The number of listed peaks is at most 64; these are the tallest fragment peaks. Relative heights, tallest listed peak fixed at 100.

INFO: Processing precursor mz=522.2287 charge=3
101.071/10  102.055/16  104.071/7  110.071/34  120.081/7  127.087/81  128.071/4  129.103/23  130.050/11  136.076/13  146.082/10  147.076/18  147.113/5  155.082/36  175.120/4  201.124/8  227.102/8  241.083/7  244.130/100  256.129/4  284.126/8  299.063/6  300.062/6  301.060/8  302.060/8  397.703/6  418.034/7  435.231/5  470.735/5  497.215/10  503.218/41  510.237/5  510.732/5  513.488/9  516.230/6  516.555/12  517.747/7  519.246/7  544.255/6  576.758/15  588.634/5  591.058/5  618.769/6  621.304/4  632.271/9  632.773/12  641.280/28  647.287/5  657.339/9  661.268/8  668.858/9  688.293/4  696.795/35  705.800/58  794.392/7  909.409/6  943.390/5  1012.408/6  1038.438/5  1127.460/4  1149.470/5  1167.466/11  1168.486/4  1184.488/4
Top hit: GPEEDQDHIYHPQ [secure, 99%]
Modifications: none
Molecular formula: C67H93N19O25
Theoretical neutral mass: 1563.6590 Da
Mass error: +3.4 ppm
Matched intensity: 75%
Cleavages seen: 12 of 12
Protein: Proline-rich acidic protein 1 (PRAP1, Q96NZ9)
Location: 139-151
Organism: Homo sapiens
Residues the ladder does not order: none
Ions assigned:
101.071/10 [Imm-Q]  102.055/16 [Imm-E]  104.071/7 [?]  110.071/34 [Imm-H]  120.081/7 [?]  127.087/81 [a2]  128.071/4 [?]  129.103/23 [?]  130.050/11 [y1-NH3]  136.076/13 [Imm-Y]  146.082/10 [?]  147.076/18 [y1]  147.113/5 [?]  155.082/36 [b2]  175.120/4 [?]  201.124/8 [?]  227.102/8 [y2-NH3]  241.083/7 [?]  244.130/100 [y2]  256.129/4 [a3]  284.126/8 [b3]  299.063/6 [?]  300.062/6 [?]  301.060/8 [?]  302.060/8 [?]  397.703/6 [y6^2+]  418.034/7 [?]  435.231/5 [?]  470.735/5 [?]  497.215/10 [?]  503.218/41 [y12^3+]  510.237/5 [y8-H2O^2+]  510.732/5 [y8-NH3^2+]  513.488/9 [?]  516.230/6 [precursor-H2O^3+]  516.555/12 [precursor-NH3^3+]  517.747/7 [?]  519.246/7 [y8^2+]  544.255/6 [y4]  576.758/15 [y9^2+]  588.634/5 [?]  591.058/5 [?]  618.769/6 [?]  621.304/4 [?]  632.271/9 [y10-H2O^2+]  632.773/12 [y10-NH3^2+]  641.280/28 [y10^2+]  647.287/5 [?]  657.339/9 [y5]  661.268/8 [b11^2+]  668.858/9 [?]  688.293/4 [?]  696.795/35 [y11-H2O^2+]  705.800/58 [y11^2+]  794.392/7 [y6]  909.409/6 [y7]  943.390/5 [?]  1012.408/6 [?]  1038.438/5 [?]  1127.460/4 [?]  1149.470/5 [?]  1167.466/11 [b10-NH3]  1168.486/4 [?]  1184.488/4 [b10]

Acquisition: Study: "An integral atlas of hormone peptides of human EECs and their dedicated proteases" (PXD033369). Sample origin: Homo sapiens. Sample conditions: genotype: wild type. The spectra come from peptides that were not subjected to protease digestion. Instrument for these spectra: Orbitrap Exploris 480.